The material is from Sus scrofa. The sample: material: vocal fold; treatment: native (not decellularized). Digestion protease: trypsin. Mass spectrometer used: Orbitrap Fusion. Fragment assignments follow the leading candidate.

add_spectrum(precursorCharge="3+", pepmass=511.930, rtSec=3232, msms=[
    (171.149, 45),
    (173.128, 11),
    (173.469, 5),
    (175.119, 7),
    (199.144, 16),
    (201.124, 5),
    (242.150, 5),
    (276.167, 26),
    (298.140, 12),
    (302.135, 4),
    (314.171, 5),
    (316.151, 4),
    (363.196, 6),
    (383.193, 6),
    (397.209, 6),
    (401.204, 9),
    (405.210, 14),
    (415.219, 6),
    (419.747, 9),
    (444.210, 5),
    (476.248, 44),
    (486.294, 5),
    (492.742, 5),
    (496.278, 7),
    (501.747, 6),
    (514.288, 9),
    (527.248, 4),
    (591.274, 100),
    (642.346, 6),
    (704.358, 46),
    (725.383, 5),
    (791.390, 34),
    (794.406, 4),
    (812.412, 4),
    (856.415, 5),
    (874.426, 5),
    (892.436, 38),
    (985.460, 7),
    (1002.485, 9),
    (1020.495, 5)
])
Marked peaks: 175.119 -> y1+ +R, 276.167 -> y2+ +T, 405.210 -> y3+ +E, 476.248 -> y4+ +A, 591.274 -> y5+ +D, 704.358 -> y6+ +L, 791.390 -> y7+ +S, 892.436 -> y8+ +T, 1020.495 -> y9+ +Q, 199.144 -> b2+ +VV, 314.171 -> b3+ +D, 401.204 -> b4+ +S, 514.288 -> b5+ +L, 642.346 -> b6+ +Q, 874.426 -> y8-H2O+, 1002.485 -> y9-H2O+, 501.747 -> y9-H2O++, 383.193 -> b4-H2O+, 496.278 -> b5-H2O+, 725.383 -> b7-H2O+, 812.412 -> b8-H2O+, 171.149 -> a2+, 486.294 -> a5+, 173.128 -> internal SL-CO, 201.124 -> internal SL, 242.150 -> internal LQ, 298.140 -> internal DSL-H2O, 302.135 -> internal VDS, 316.151 -> internal DSL, 415.219 -> internal VDSL, 444.210 -> internal DSLQ
Candidates, best first: {"VVDSLQTSLDAETR": "99%"}
Chemical formula: C63H108N18O26; Theoretical neutral mass: 1532.7682 Da; Explained intensity: 91%; Observed mass: 1532.768 Da